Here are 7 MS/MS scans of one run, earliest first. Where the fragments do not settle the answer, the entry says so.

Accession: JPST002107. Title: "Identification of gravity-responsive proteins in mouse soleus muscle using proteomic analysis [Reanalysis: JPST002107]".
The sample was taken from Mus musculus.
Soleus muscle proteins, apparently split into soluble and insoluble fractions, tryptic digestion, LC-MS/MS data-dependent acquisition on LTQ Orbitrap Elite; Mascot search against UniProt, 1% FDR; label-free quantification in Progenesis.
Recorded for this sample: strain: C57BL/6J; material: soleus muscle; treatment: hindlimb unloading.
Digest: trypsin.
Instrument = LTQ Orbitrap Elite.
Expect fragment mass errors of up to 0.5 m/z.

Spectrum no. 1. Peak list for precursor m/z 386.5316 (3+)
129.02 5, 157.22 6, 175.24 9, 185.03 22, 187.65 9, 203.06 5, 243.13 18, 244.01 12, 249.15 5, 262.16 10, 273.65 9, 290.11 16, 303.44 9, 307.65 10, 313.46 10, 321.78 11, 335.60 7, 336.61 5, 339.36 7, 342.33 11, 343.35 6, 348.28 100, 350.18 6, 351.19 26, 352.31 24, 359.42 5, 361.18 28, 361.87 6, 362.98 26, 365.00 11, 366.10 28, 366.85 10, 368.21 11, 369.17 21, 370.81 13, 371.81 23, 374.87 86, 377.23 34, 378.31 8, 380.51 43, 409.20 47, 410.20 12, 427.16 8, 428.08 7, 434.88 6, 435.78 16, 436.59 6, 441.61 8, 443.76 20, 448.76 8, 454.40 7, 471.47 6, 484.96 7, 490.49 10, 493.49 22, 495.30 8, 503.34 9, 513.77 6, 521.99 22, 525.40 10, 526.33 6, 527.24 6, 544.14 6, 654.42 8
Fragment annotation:
175.24: y1
262.16: y2
409.20: y3
443.76: y7(2+)
493.49: y8(2+)
521.99: y9(2+)
348.28: y9(3+)
525.40: b5
374.87: b7(2+)
448.76: b8(2+)
380.51: precursor-H2O(3+)
ID: N[+0.9840]GVRPSHFSR
Match confidence: probable, 90%
Not ruled out: none found
Protein's organism: Mus musculus | Precursor neutral mass: 1156.573 Da

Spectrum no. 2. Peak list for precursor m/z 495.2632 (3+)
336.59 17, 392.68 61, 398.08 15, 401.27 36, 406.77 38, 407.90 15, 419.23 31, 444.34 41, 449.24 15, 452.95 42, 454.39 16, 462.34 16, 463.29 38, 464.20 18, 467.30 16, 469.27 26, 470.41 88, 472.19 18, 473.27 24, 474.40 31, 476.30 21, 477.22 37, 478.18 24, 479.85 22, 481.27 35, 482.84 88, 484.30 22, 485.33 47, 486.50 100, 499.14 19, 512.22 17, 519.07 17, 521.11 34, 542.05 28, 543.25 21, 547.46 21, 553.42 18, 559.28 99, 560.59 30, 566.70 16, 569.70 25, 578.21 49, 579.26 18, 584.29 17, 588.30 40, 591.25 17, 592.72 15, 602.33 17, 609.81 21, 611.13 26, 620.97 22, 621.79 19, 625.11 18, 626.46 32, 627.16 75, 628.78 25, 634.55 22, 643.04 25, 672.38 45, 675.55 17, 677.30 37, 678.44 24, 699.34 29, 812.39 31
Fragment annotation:
462.34: y4
559.28: y5
672.38: y6
336.59: y6(2+)
699.34: b6
812.39: b7
406.77: b7(2+)
463.29: b8(2+)
547.46: b10(2+)
ID: KIAEQELLD[-18.0106]ASER
Match confidence: uncertain, 40%
Not ruled out: KIAEQELLDAS[-18.0106]ER (outside chance, 25%); KIAEQELLDASE[-18.0106]R (outside chance, 20%)
Precursor neutral mass: 1482.768 Da

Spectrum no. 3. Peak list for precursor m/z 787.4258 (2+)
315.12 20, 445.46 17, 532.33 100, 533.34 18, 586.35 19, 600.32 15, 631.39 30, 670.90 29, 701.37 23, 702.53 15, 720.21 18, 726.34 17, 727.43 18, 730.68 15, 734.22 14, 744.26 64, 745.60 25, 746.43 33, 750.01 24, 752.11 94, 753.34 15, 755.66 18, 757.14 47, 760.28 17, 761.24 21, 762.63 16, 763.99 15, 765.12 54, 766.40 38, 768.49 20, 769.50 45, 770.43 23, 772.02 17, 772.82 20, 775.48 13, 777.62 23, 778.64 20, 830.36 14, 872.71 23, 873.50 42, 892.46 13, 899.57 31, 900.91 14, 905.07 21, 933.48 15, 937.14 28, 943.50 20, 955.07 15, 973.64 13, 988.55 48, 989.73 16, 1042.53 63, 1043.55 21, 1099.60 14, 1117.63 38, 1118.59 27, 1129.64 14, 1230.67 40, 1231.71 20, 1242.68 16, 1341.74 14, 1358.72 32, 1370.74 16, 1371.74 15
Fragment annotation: no ion series assigned
ID: none found
Precursor neutral mass: 1572.837 Da

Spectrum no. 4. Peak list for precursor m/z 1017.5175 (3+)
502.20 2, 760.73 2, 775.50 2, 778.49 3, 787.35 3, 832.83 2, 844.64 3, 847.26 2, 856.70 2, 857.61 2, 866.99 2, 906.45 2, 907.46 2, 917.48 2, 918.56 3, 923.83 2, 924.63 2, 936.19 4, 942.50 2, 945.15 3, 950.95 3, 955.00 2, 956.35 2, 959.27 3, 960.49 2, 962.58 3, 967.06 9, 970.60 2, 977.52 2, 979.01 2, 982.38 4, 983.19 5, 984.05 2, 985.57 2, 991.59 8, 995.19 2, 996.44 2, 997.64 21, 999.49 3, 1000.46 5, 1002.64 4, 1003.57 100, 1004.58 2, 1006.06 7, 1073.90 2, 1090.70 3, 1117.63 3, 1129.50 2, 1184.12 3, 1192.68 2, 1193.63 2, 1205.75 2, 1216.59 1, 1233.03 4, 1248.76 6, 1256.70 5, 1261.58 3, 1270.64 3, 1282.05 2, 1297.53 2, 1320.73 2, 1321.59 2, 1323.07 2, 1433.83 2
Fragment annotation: no ion series assigned
ID: unassigned
Precursor neutral mass: 3049.531 Da

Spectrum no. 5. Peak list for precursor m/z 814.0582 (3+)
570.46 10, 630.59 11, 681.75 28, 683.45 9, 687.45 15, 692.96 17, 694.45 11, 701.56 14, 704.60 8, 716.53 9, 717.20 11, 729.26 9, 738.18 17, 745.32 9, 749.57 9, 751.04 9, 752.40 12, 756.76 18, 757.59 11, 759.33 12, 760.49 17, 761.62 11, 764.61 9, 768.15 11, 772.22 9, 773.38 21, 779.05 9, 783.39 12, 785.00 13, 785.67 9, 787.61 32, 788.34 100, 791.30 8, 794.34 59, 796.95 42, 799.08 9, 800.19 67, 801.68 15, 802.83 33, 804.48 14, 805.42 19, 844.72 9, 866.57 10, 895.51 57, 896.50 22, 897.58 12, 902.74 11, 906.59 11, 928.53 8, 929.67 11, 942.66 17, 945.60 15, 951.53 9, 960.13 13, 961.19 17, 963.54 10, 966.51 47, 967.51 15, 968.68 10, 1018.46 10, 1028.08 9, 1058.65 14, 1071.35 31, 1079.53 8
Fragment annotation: no ion series assigned
ID: none found
Precursor neutral mass: 2439.153 Da

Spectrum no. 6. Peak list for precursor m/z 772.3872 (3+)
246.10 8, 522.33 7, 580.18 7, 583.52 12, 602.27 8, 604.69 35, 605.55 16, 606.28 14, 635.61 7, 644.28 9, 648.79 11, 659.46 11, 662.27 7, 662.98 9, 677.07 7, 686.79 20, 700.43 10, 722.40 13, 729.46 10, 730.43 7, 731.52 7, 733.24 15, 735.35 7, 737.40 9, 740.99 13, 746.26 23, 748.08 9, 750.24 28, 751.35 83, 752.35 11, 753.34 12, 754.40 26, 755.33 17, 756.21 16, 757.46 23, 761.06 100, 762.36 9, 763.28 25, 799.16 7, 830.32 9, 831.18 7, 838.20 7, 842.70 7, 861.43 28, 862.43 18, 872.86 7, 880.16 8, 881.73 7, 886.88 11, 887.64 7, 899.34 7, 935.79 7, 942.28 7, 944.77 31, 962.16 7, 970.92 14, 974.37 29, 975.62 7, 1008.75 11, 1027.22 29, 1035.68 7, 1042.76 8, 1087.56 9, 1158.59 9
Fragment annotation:
722.40: y17(3+)
522.33: b4
740.99: b11(2+)
659.46: y10(2+) or b10(2+)
ID: ELTRFSLEYRYMITSLDR plus a sodium ion in place of a proton (+21.982 Da), site not determined
Match confidence: outside chance, 30%
Not ruled out: none found
Precursor neutral mass: 2314.140 Da

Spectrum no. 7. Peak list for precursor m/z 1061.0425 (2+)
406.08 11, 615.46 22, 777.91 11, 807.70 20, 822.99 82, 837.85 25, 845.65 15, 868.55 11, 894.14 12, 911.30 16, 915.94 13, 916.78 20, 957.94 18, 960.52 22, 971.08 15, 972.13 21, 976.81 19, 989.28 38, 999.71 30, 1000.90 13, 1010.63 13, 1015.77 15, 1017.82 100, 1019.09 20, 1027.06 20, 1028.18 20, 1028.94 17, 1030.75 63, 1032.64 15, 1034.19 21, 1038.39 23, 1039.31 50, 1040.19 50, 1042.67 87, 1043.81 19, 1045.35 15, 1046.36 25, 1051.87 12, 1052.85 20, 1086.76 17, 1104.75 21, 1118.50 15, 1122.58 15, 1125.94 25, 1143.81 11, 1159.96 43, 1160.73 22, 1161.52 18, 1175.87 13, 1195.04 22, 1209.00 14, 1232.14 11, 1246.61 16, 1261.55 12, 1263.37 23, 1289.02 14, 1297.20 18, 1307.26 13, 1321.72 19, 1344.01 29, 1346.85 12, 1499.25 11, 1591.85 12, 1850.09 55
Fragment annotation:
615.46: y5
999.71: y9
1086.76: y10
1143.81: y11
1344.01: y13
822.99: y16(2+)
915.94: y19(2+)
989.28: y20(2+)
406.08: b4
1122.58: b12
1850.09: b19
960.52: b10-H2O
1104.75: b12-H2O
1000.90: y9 13C
ID: [+43.0058]-TFGGAPGFSLGSPLSSPVFPR
Match confidence: probable, 85%
Not ruled out: none found
Protein's organism: Mus musculus | Precursor neutral mass: 2120.070 Da